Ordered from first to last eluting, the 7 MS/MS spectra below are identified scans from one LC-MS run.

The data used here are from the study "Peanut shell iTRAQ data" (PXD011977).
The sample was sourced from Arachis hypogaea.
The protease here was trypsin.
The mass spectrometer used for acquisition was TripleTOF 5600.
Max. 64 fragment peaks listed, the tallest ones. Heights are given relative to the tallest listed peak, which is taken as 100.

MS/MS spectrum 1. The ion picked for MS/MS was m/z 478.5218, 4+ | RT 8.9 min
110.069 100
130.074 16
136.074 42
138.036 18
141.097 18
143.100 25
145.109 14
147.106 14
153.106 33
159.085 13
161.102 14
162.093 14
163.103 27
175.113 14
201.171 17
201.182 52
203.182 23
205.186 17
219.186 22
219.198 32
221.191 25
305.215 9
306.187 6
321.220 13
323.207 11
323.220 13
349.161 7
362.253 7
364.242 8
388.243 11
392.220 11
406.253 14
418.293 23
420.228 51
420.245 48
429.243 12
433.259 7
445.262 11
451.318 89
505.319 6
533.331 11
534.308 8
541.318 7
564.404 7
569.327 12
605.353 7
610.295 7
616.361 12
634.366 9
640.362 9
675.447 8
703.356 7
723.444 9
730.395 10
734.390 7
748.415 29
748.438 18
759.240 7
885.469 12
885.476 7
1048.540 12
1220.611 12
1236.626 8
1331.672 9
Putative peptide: [+304.2054]-DITNHYGNQIK[+304.2054]
Conf.: confident
Other candidates: none close
Precursor mass error: +5.7 ppm
Bonds covered: 9 of 10
From protein: Acidic endochitinase (DS421_19g668200, A0A6B9VCC1)
Taxon: Arachis hypogaea
Observed mass: 1910.058 Da
Order taken from the database: G7-N8
Fragment ions:
110.069 100 H immonium
130.074 16 ?
136.074 42 Y immonium
138.036 18 ?
141.097 18 ?
143.100 25 ?
145.109 14 ?
147.106 14 ?
153.106 33 ?
159.085 13 ?
161.102 14 ?
162.093 14 ?
163.103 27 ?
175.113 14 ?
201.171 17 ?
201.182 52 ?
203.182 23 ?
205.186 17 ?
219.186 22 ?
219.198 32 ?
221.191 25 ?
305.215 9 intact tag
306.187 6 ?
321.220 13 ?
323.207 11 ?
323.220 13 ?
349.161 7 ?
362.253 7 ?
364.242 8 ?
388.243 11 ?
392.220 11 ?
406.253 14 ?
418.293 23 ?
420.228 51 ?
420.245 48 b1+
429.243 12 ?
433.259 7 ?
445.262 11 ?
451.318 89 y1+
505.319 6 a2+
533.331 11 b2+
534.308 8 ?
541.318 7 ?
564.404 7 y2+
569.327 12 ?
605.353 7 ?
610.295 7 b8++
616.361 12 b3-H2O+
634.366 9 b3+
640.362 9 ?
675.447 8 y3-NH3+
703.356 7 ?
723.444 9 ?
730.395 10 b4-H2O+
734.390 7 ?
748.415 29 b4+
748.438 18 ?
759.240 7 ?
885.469 12 ?
885.476 7 b5+
1048.540 12 b6+
1220.611 12 ?
1236.626 8 ?
1331.672 9 ?

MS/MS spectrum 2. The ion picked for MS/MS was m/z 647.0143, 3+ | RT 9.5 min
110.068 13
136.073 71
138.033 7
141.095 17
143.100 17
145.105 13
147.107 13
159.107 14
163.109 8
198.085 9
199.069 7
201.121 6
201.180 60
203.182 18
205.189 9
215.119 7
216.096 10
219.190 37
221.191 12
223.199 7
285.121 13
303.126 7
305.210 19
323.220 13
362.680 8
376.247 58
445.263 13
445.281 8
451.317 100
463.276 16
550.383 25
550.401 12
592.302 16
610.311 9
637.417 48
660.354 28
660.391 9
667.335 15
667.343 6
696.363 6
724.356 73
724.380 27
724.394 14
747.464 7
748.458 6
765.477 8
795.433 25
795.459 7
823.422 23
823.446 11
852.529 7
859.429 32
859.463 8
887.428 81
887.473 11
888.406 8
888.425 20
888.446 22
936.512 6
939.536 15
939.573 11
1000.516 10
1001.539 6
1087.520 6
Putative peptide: [+304.2054]-ASM[+15.9949]GGYISSQSVK[+304.2054]
Conf.: confident
Other candidates: none close
Precursor mass error: -6.8 ppm
Bonds covered: 12 of 12
Observed mass: 1938.021 Da
Order taken from the database: none
Fragment ions:
110.068 13 ?
136.073 71 Y immonium
138.033 7 ?
141.095 17 ?
143.100 17 ?
145.105 13 ?
147.107 13 ?
159.107 14 ?
163.109 8 ?
198.085 9 internal-SQ-H2O
199.069 7 ?
201.121 6 internal-IS
201.180 60 ?
203.182 18 ?
205.189 9 ?
215.119 7 ?
216.096 10 internal-SQ
219.190 37 ?
221.191 12 ?
223.199 7 ?
285.121 13 ?
303.126 7 internal-SSQ
305.210 19 intact tag
323.220 13 ?
362.680 8 ?
376.247 58 b1+
445.263 13 b2-H2O+
445.281 8 ?
451.317 100 y1+
463.276 16 b2+
550.383 25 y2+
550.401 12 ?
592.302 16 b3-H2O+
610.311 9 b3+
637.417 48 y3+
660.354 28 b5-CH4SO+
660.391 9 ?
667.335 15 b4+
667.343 6 ?
696.363 6 a5+
724.356 73 b5+
724.380 27 ?
724.394 14 ?
747.464 7 y4-H2O+
748.458 6 y4-NH3+
765.477 8 y4+
795.433 25 ?
795.459 7 ?
823.422 23 b6-CH4SO+
823.446 11 ?
852.529 7 ?
859.429 32 a6+
859.463 8 ?
887.428 81 b6+
887.473 11 ?
888.406 8 ?
888.425 20 b6+ iso1
888.446 22 ?
936.512 6 ?
939.536 15 y6+
939.573 11 ?
1000.516 10 b7+
1001.539 6 ?
1087.520 6 b8+

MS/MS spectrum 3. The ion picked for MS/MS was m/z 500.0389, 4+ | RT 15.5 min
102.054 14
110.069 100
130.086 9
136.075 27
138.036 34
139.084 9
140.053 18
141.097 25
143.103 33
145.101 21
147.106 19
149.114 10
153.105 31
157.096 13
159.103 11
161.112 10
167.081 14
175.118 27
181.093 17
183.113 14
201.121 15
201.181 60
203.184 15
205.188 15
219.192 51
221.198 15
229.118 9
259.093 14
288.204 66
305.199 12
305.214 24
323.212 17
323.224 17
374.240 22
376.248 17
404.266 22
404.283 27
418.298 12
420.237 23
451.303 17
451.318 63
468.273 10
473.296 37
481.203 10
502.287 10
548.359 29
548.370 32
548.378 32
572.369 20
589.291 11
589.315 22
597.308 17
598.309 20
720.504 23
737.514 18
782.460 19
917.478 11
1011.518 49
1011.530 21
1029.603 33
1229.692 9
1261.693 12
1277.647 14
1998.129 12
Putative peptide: [+304.2054]-YELSHEVDLRK[+304.2054]
Conf.: fairly confident
Other candidates: none close
Precursor mass error: +3.1 ppm
Bonds covered: 4 of 10
From protein: Lectin (Ahy_B09g098987, A0A444XSL0)
Taxon: Arachis hypogaea
Observed mass: 1996.126 Da
Order taken from the database: L3-D8, L9-R10
Fragment ions:
102.054 14 E immonium
110.069 100 H immonium
130.086 9 ?
136.075 27 Y immonium
138.036 34 ?
139.084 9 ?
140.053 18 ?
141.097 25 ?
143.103 33 ?
145.101 21 ?
147.106 19 ?
149.114 10 ?
153.105 31 ?
157.096 13 ?
159.103 11 ?
161.112 10 ?
167.081 14 ?
175.118 27 ?
181.093 17 ?
183.113 14 ?
201.121 15 ?
201.181 60 ?
203.184 15 ?
205.188 15 ?
219.192 51 ?
221.198 15 ?
229.118 9 ?
259.093 14 ?
288.204 66 ?
305.199 12 ?
305.214 24 intact tag
323.212 17 ?
323.224 17 ?
374.240 22 ?
376.248 17 ?
404.266 22 ?
404.283 27 ?
418.298 12 ?
420.237 23 ?
451.303 17 ?
451.318 63 y1+
468.273 10 b1+
473.296 37 ?
481.203 10 ?
502.287 10 ?
548.359 29 ?
548.370 32 ?
548.378 32 ?
572.369 20 ?
589.291 11 ?
589.315 22 ?
597.308 17 b2+
598.309 20 ?
720.504 23 y3+
737.514 18 ?
782.460 19 ?
917.478 11 ?
1011.518 49 ?
1011.530 21 ?
1029.603 33 ?
1229.692 9 ?
1261.693 12 ?
1277.647 14 b8+
1998.129 12 ?

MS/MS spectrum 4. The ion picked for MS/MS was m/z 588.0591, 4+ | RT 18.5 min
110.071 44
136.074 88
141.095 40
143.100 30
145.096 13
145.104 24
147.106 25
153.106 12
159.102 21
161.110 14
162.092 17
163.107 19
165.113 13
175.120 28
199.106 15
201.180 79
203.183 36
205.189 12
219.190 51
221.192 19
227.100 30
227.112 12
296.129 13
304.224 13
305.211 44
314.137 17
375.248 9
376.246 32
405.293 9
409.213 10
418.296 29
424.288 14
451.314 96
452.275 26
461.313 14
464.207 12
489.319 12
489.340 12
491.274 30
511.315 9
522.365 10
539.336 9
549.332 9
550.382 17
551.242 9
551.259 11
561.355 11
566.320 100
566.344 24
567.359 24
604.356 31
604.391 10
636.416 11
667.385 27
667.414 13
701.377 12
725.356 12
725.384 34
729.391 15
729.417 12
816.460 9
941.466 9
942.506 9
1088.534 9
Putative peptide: [+304.2054]-FNYSSGQPAPESITDK[+304.2054]
Conf.: fairly confident
Other candidates: none close
Precursor mass error: -1.6 ppm
Bonds covered: 7 of 15
Observed mass: 2348.207 Da
Order taken from the database: S4-Q7, P8-I13
Fragment ions:
110.071 44 ?
136.074 88 Y immonium
141.095 40 ?
143.100 30 ?
145.096 13 ?
145.104 24 ?
147.106 25 ?
153.106 12 ?
159.102 21 ?
161.110 14 ?
162.092 17 ?
163.107 19 ?
165.113 13 ?
175.120 28 ?
199.106 15 ?
201.180 79 ?
203.183 36 ?
205.189 12 ?
219.190 51 ?
221.192 19 ?
227.100 30 ?
227.112 12 ?
296.129 13 ?
304.224 13 ?
305.211 44 intact tag
314.137 17 ?
375.248 9 ?
376.246 32 ?
405.293 9 ?
409.213 10 ?
418.296 29 ?
424.288 14 a1+
451.314 96 y1+
452.275 26 b1+
461.313 14 ?
464.207 12 ?
489.319 12 ?
489.340 12 ?
491.274 30 ?
511.315 9 ?
522.365 10 ?
539.336 9 ?
549.332 9 ?
550.382 17 ?
551.242 9 ?
551.259 11 ?
561.355 11 ?
566.320 100 b2+
566.344 24 y2+
567.359 24 ?
604.356 31 ?
604.391 10 ?
636.416 11 ?
667.385 27 y3+
667.414 13 ?
701.377 12 a3+
725.356 12 ?
725.384 34 ?
729.391 15 b3+
729.417 12 ?
816.460 9 ?
941.466 9 ?
942.506 9 ?
1088.534 9 b7+

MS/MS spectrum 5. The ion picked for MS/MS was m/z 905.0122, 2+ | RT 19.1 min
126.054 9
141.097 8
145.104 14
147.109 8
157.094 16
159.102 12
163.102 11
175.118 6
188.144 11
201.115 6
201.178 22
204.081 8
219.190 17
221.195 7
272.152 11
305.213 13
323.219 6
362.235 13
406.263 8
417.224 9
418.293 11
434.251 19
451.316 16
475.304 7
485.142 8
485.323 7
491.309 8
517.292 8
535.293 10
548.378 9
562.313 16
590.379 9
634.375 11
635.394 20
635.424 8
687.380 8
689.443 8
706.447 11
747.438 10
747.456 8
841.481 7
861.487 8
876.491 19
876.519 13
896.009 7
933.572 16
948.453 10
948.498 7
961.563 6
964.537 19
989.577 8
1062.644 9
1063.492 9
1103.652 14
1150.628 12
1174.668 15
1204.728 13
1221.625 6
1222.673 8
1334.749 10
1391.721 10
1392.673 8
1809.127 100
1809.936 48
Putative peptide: [+304.2054]-ETVLELNAPSK[+304.2054]
Conf.: confident
Other candidates: none close
Precursor mass error: -22.5 ppm
Bonds covered: 9 of 10
From protein: Uncharacterized protein (Ahy_B03g062802, A0A444ZVR5)
Taxon: Arachis hypogaea
Observed mass: 1808.010 Da
Order taken from the database: P9-S10
Fragment ions:
126.054 9 ?
141.097 8 ?
145.104 14 ?
147.109 8 ?
157.094 16 ?
159.102 12 ?
163.102 11 ?
175.118 6 ?
188.144 11 ?
201.115 6 ?
201.178 22 ?
204.081 8 ?
219.190 17 ?
221.195 7 ?
272.152 11 ?
305.213 13 intact tag
323.219 6 ?
362.235 13 ?
406.263 8 a1+
417.224 9 ?
418.293 11 ?
434.251 19 b1+
451.316 16 y1+
475.304 7 ?
485.142 8 ?
485.323 7 ?
491.309 8 ?
517.292 8 b2-H2O+
535.293 10 b2+
548.378 9 ?
562.313 16 ?
590.379 9 ?
634.375 11 b3+
635.394 20 y3+
635.424 8 ?
687.380 8 ?
689.443 8 ?
706.447 11 y4+
747.438 10 ?
747.456 8 b4+
841.481 7 ?
861.487 8 ?
876.491 19 b5+
876.519 13 ?
896.009 7 ?
933.572 16 y6+
948.453 10 ?
948.498 7 ?
961.563 6 ?
964.537 19 ?
989.577 8 b6+
1062.644 9 ?
1063.492 9 ?
1103.652 14 ?
1150.628 12 ?
1174.668 15 b8+
1204.728 13 ?
1221.625 6 ?
1222.673 8 ?
1334.749 10 ?
1391.721 10 ?
1392.673 8 ?
1809.127 100 ?
1809.936 48 ?

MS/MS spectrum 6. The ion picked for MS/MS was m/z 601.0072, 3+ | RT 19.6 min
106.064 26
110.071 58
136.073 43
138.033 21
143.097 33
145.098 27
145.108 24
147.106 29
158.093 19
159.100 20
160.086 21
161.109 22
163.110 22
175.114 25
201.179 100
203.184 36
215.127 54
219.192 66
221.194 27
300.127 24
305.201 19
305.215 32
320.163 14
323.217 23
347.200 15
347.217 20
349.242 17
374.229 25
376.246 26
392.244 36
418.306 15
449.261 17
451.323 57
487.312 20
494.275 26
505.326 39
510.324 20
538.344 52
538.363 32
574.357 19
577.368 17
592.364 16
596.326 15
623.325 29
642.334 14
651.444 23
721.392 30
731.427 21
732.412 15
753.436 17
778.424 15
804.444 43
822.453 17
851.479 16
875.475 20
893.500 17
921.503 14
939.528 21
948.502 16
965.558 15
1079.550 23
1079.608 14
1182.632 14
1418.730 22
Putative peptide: [+304.2054]-SISETAADALSK[+304.2054]
Conf.: confident
Other candidates: none close
Precursor mass error: -5.1 ppm
Bonds covered: 10 of 11
From protein: Protoporphyrinogen oxidase (Ahy_B09g096138, A0A444XIS0)
Taxon: Arachis hypogaea
Observed mass: 1800.000 Da
Order taken from the database: A7-D8
Fragment ions:
106.064 26 ?
110.071 58 ?
136.073 43 ?
138.033 21 ?
143.097 33 ?
145.098 27 ?
145.108 24 ?
147.106 29 ?
158.093 19 ?
159.100 20 ?
160.086 21 ?
161.109 22 ?
163.110 22 ?
175.114 25 ?
201.179 100 ?
203.184 36 ?
215.127 54 ?
219.192 66 ?
221.194 27 ?
300.127 24 ?
305.201 19 ?
305.215 32 intact tag
320.163 14 ?
323.217 23 ?
347.200 15 ?
347.217 20 ?
349.242 17 ?
374.229 25 ?
376.246 26 ?
392.244 36 b1+
418.306 15 ?
449.261 17 ?
451.323 57 y1+
487.312 20 b2-H2O+
494.275 26 ?
505.326 39 b2+
510.324 20 ?
538.344 52 y2+
538.363 32 ?
574.357 19 b3-H2O+
577.368 17 ?
592.364 16 b3+
596.326 15 y9-H2O++
623.325 29 ?
642.334 14 ?
651.444 23 y3+
721.392 30 b4+
731.427 21 ?
732.412 15 ?
753.436 17 ?
778.424 15 ?
804.444 43 b5-H2O+
822.453 17 b5+
851.479 16 ?
875.475 20 b6-H2O+
893.500 17 b6+
921.503 14 ?
939.528 21 ?
948.502 16 ?
965.558 15 ?
1079.550 23 b8+
1079.608 14 ?
1182.632 14 ?
1418.730 22 ?

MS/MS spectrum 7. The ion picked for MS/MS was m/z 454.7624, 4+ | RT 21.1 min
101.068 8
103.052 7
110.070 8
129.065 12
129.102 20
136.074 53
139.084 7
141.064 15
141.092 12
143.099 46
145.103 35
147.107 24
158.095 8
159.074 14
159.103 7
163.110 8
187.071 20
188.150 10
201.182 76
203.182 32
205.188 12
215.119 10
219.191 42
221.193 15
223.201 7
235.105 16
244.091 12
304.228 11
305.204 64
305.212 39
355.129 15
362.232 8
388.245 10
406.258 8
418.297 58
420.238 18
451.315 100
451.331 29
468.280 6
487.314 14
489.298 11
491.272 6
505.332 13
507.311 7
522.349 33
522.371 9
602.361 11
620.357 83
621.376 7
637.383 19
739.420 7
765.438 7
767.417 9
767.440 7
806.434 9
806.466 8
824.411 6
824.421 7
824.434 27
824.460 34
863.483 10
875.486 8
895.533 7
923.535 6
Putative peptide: [+304.2054]-LSDFGVQGADAK[+304.2054]
Conf.: confident
Other candidates: none close
Precursor mass error: +11.9 ppm
Bonds covered: 9 of 11
From protein: monodehydroascorbate reductase (NADH) (Ahy_A02g005596, A0A445E7N6)
Taxon: Arachis hypogaea
Observed mass: 1815.020 Da
Order taken from the database: V6-Q7, G8-A9
Fragment ions:
101.068 8 ?
103.052 7 ?
110.070 8 ?
129.065 12 ?
129.102 20 ?
136.074 53 ?
139.084 7 ?
141.064 15 ?
141.092 12 ?
143.099 46 ?
145.103 35 ?
147.107 24 ?
158.095 8 ?
159.074 14 ?
159.103 7 ?
163.110 8 ?
187.071 20 ?
188.150 10 ?
201.182 76 ?
203.182 32 ?
205.188 12 ?
215.119 10 ?
219.191 42 ?
221.193 15 ?
223.201 7 ?
235.105 16 ?
244.091 12 internal-GAD
304.228 11 ?
305.204 64 ?
305.212 39 intact tag
355.129 15 ?
362.232 8 ?
388.245 10 ?
406.258 8 ?
418.297 58 b1+
420.238 18 ?
451.315 100 y1+
451.331 29 ?
468.280 6 ?
487.314 14 b2-H2O+
489.298 11 ?
491.272 6 ?
505.332 13 b2+
507.311 7 ?
522.349 33 y2+
522.371 9 ?
602.361 11 ?
620.357 83 b3+
621.376 7 ?
637.383 19 y3+
739.420 7 ?
765.438 7 y5+
767.417 9 b4+
767.440 7 ?
806.434 9 b5-H2O+
806.466 8 ?
824.411 6 ?
824.421 7 ?
824.434 27 b5+
824.460 34 ?
863.483 10 ?
875.486 8 y6-H2O+
895.533 7 ?
923.535 6 ?